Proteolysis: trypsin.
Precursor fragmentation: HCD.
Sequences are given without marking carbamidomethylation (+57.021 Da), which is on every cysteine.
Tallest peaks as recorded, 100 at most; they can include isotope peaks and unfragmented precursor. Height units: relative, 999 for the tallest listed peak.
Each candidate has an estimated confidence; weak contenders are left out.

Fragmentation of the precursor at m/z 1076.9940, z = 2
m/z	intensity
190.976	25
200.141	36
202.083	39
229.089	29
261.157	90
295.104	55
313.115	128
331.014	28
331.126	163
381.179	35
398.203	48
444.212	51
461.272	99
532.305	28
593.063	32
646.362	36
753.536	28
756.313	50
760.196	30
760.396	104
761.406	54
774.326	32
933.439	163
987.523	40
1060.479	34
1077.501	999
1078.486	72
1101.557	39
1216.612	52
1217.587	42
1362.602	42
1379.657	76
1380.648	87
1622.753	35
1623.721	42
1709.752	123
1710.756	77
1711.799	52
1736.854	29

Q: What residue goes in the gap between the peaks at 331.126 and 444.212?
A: Between the peaks lies a gap of 113.086, matching leucine or isoleucine (L/I), for which the residue mass is 113.084.

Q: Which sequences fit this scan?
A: ESNISNEYDNNINNASINK (99%)

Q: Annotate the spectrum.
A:
b3+ 331.126
b3-H2O+ 313.115
y15+ 1709.752
y7+ 760.396
y4+ 461.272
y2+ 261.157
y15+ iso1 1710.756
y12+ 1379.657
y7+ iso1 761.406
y11+ 1216.612
b4+ 444.212
b7-H2O+ 756.313
y12-NH3+ 1362.602
y9+ 987.523
int(SN) 202.083
y10+ 1101.557
y6+ 646.362
y14+ 1622.753
b7+ 774.326
y5+ 532.305

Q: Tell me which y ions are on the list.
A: y2, y4, y5, y6, y7, y9, y10, y11, y12, y14 and y15.